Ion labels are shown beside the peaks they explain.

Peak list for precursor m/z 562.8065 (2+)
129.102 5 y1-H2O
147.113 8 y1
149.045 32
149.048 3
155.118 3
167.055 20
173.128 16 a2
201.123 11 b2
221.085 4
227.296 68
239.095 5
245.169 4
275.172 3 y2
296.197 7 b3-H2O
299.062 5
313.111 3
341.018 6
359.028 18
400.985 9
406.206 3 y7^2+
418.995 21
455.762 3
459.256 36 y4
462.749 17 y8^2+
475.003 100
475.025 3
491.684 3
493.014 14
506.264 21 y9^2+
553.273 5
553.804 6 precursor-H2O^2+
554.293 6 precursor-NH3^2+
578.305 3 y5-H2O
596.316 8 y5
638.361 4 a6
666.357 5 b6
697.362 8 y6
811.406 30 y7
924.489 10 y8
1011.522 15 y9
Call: LSINTHPSQK (confidence 0.99)
Modified residues: none; Chemical formula: C48H81N15O16; Error: -0.1 ppm; Bonds covered: 8 of 9; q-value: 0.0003; Measured neutral mass: 1123.598 Da

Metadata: The sample under study is from Homo sapiens. The sample was digested using trypsin. Spectra from Orbitrap Exploris 480, fragmentation method HCD.